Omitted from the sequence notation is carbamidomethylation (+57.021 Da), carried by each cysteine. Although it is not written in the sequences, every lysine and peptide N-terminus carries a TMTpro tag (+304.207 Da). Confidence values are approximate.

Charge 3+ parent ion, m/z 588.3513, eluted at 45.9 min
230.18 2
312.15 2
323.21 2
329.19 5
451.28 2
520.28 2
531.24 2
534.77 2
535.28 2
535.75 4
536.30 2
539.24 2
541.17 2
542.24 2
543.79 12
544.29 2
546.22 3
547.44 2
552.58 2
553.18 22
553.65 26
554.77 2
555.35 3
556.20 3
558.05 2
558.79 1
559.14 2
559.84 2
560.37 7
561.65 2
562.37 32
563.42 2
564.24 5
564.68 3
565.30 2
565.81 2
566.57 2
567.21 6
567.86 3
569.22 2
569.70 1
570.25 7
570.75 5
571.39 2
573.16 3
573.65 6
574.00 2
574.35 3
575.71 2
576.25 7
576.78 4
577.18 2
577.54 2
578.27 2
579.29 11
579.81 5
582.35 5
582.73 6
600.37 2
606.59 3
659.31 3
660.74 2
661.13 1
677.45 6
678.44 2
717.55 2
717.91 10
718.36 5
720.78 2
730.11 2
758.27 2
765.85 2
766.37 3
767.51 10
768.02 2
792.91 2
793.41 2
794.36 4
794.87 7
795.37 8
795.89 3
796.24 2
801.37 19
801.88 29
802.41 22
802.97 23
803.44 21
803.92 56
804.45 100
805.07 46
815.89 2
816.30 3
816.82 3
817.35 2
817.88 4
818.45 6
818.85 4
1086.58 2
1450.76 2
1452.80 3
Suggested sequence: GTTLPNKNPGR (0.90)
PTMs: only the fixed ones
Formula: C64[13C]14H133N19[15N]4O22
Bonds covered: 4 of 10
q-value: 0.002
Source protein: Integrin-like protein (KY5_7577, A0A291QMC9)
Location: 141-151
Measured neutral mass: 1762.032 Da
Residues the ladder does not order: G1-T3, P5-N8, G10-R11
Identified fragments: [(329.19, "y3"), (543.79, "y7++"), (546.22, "b3-H2O"), (564.24, "b3"), (659.31, "b4-H2O"), (677.45, "b4"), (678.44, "b4 isotope"), (717.91, "b8++"), (766.37, "b9++"), (1086.58, "y7")]

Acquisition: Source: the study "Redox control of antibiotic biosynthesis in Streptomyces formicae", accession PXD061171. Origin (species): Streptomyces formicae. The sample: material: whole-cell biomass; medium: SFM agar; time: 5 days growth. The sample was digested using trypsin. Fragmentation was carried out by CID, with Orbitrap Eclipse as the instrument. The fragment scans are low resolution (about ±0.5 m/z).